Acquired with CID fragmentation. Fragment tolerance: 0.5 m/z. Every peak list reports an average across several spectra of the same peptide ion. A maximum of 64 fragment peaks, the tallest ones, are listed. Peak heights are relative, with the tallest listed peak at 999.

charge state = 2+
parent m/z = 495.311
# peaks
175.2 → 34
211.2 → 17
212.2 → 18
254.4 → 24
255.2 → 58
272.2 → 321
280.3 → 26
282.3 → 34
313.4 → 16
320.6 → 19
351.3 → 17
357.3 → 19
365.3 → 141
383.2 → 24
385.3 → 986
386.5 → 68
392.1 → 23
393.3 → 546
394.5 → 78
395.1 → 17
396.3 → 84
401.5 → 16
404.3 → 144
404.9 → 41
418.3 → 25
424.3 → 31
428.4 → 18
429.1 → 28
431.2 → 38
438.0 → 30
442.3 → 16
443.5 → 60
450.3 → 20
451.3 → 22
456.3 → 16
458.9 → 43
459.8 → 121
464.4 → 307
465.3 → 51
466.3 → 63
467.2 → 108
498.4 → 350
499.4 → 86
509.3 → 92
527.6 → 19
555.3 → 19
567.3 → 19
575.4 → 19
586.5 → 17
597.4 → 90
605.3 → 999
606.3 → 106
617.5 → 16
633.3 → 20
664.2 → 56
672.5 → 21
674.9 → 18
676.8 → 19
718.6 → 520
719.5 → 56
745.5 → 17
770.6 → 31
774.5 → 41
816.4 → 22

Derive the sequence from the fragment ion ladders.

The precursor appears at m/z 495.311 with charge 2+; its neutral mass is 988.607 Da.

y series, C-terminal residue first, counted from water plus a proton (19.018):
y1 175.2: +156.2 = R
y2 272.2: +97.0 = P
y3 385.3: +113.1 = L/I
y4 498.4: +113.1 = L/I
y5 597.4: +99.0 = V
Step from the final y ion to the whole peptide (MH+): 392.2 = a gap (residues unknown)

The b-ion series, read from the N-terminus, with a start of 1.007 (one proton):
b? 280.3: +279.3 = a gap (residues unknown)
b? 393.3: +113.0 = L/I
b? 605.3: +212.0 = maybe D + P, or L/I + V; order not shown
b? 718.6: +113.3 = L/I
Step from the last b ion to MH+ less water: 253.0 = maybe P + R; order not shown

Together the steps give [279.3 Da]LVLLPR, with each open stretch written as its mass. L is written for L/I.

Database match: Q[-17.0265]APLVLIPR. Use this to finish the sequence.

279.3 = Q[-17.0265]AP (calculated 279.122)
Calculated mass 988.607 Da; observed 988.607 Da.

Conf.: very strong
Assignments: y1+ (175.2), y2+ (272.2), y3+ (385.3), y4+ (498.4), y5+ (597.4), y7++ (404.3), b3+ (280.3), b4+ (393.3), b6+ (605.3), b7+ (718.6), y2-NH3+ (255.2), a4+ (365.3), y4+ isotope (499.4), b6+ isotope (606.3), b7+ isotope (719.5)